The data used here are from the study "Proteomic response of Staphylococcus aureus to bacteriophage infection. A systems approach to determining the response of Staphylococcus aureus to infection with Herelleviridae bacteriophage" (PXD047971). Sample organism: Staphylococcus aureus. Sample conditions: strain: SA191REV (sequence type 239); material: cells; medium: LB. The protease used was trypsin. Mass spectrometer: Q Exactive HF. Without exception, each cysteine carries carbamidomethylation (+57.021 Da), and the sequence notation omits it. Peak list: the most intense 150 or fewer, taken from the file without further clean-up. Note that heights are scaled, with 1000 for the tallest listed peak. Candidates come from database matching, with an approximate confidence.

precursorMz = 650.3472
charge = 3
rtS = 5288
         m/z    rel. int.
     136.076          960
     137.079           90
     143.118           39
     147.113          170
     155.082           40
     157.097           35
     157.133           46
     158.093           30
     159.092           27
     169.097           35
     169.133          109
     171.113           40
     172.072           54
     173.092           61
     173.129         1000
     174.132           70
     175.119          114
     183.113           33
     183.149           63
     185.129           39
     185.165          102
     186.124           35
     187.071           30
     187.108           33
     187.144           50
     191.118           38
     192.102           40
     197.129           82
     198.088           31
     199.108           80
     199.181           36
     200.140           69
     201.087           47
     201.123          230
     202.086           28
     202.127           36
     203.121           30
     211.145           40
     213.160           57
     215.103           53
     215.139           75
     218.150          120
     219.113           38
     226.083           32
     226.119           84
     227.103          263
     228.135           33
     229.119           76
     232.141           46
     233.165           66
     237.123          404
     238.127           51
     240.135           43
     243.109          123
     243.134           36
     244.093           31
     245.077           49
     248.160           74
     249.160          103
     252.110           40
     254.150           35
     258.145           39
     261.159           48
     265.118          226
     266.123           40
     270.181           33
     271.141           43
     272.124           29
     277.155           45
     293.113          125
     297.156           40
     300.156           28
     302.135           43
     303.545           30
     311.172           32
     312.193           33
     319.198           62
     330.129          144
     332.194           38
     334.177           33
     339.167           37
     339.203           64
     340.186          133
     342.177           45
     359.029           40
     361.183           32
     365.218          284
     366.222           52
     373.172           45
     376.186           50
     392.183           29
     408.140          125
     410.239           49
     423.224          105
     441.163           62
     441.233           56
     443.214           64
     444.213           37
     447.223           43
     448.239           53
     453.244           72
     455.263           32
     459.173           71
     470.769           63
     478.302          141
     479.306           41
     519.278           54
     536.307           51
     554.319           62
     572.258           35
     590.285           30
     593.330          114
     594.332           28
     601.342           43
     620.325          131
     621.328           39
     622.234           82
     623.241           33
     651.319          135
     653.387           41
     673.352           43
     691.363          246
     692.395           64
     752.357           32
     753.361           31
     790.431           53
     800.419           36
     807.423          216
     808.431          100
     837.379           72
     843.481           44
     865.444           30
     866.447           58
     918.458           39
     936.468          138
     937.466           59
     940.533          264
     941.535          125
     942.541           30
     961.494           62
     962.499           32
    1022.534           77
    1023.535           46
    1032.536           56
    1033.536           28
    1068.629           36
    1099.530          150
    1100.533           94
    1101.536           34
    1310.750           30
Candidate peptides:
  TYPEITLVAGNVATAEATK, confident, 99%
Modifications: none; Chemical formula: C86H141N21O30; Theoretical neutral mass: 1948.0153 Da; Explained intensity: 30%; Bonds covered: 11 of 18; Source protein: Inosine-5'-monophosphate dehydrogenase (guaB, P65169); Location: 269-287; Protein's organism: Staphylococcus aureus; Precursor neutral mass: 1948.020 Da; Order taken from the database: T1-Y2, P3-V8, G10-N11
Fragment annotation:
y1	147.113
y2	248.160
y3	319.198
y4	448.239
y5	519.278
y6	620.325
y7	691.363
y8	790.431
y10	961.494
y11	1032.536
b2	265.118
y7-H2O	673.352
b7-H2O	800.419
a2	237.123
a3	334.177
VAG internal	228.135
AGN internal	243.109
GNV internal	271.141
AEA internal	272.124
TAE internal	302.135
PEI internal	340.186
VAGN internal	342.177
ATAE internal	373.172
PEIT internal	441.233
PEITL internal	554.319
PEITLV internal	653.387
imm(Y)	136.076
imm(Y) isotope	137.079
a2 isotope	238.127
b2 isotope	266.123
y6 isotope	621.328
y10 isotope	962.499
y11 isotope	1033.536
Looks chimeric with: SIYEDVDIFAK (2+, m/z 650.32): b2 201.123, y2 218.150, y3 365.218, y4 478.302, y5 593.330, y6 692.395, y7 807.423, y8 936.468, y9 1099.530